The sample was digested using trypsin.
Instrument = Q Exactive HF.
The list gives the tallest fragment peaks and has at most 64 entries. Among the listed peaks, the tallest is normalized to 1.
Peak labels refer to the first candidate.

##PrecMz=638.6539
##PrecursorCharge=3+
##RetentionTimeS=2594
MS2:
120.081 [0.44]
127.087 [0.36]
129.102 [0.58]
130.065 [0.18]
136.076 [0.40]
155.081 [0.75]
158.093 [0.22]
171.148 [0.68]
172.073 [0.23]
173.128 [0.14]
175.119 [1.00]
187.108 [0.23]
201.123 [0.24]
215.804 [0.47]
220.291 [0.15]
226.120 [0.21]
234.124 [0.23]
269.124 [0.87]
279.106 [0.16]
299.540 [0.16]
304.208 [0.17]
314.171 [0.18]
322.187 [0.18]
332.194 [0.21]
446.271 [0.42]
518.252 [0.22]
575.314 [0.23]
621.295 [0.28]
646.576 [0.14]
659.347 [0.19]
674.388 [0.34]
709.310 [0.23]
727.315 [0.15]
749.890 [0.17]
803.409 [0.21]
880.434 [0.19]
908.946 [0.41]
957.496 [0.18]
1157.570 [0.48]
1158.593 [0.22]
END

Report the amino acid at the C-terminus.
R, arginine.

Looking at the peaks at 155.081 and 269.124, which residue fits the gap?
Delta = 114.043; match: asparagine (N) (residue mass 114.043).

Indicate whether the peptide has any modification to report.
No, none.

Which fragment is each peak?
175.119 y1 +R
446.271 y4 +SIA
575.314 y5 +E
674.388 y6 +V
1157.570 y10
749.890 y13++ +ANR
880.434 y15++ +NF
908.946 y16++ +G
155.081 b2 +PG
269.124 b3 +N
158.093 y1-NH3
127.087 a2
172.073 int. GN
173.128 int. SI-CO
201.123 int. SI
226.120 int. PQ
120.081 F immonium

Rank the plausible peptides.
  PGNFANRPQEEVESIAR [0.99]